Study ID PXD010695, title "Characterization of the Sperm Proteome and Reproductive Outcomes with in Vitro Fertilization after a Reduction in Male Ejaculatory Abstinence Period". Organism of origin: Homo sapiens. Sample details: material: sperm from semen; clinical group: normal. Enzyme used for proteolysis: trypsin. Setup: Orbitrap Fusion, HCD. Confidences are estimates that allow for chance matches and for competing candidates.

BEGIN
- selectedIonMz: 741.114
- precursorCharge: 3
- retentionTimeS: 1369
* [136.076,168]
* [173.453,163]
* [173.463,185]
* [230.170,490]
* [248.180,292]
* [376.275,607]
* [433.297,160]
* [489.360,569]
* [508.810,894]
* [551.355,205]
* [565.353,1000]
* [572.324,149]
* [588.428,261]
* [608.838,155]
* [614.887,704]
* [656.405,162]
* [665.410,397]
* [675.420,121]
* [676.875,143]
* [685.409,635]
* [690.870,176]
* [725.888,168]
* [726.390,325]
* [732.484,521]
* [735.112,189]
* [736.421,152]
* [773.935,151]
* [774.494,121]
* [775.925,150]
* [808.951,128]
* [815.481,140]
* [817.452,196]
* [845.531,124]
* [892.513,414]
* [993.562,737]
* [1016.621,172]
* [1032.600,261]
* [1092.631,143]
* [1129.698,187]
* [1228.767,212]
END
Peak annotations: y1 +K[TMT6plex] 376.28 | y2 +L 489.36 | y3 +V 588.43 | y5 +GS 732.48 | y6 +C[Carbamidomethyl] 892.51 | y7 +T 993.56 | y8 +V 1092.63 | b6 1016.62 | b6^2+ 508.81 | b7 +L 1129.70 | b7^2+ 565.35 | b8 +V 1228.77 | b8^2+ 614.89 | b9^2+ +T 665.41 | b11^2+ +C[Carbamidomethyl]G 773.94 | b12^2+ +S 817.45 | b9-H2O^2+ 656.41 | b10-H2O^2+ 736.42 | p-H2O^3+ 735.11 | intact tag 230.17
Match: [TMT6plex]-AK[TMT6plex]TGAELVTC[Carbamidomethyl]GSVLK[TMT6plex]
Reliability: 99%
Competing matches: none found
Molecular formula: C89[13C]12H176N21[15N]3O28S | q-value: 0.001 | Protein match: Stromal cell-derived factor 2-like protein 1 (SDF2L1, Q9HCN8) | Neutral mass: 2220.320 Da | Termini: one end was not made by the enzyme | Stretches of unproven order: A1-E6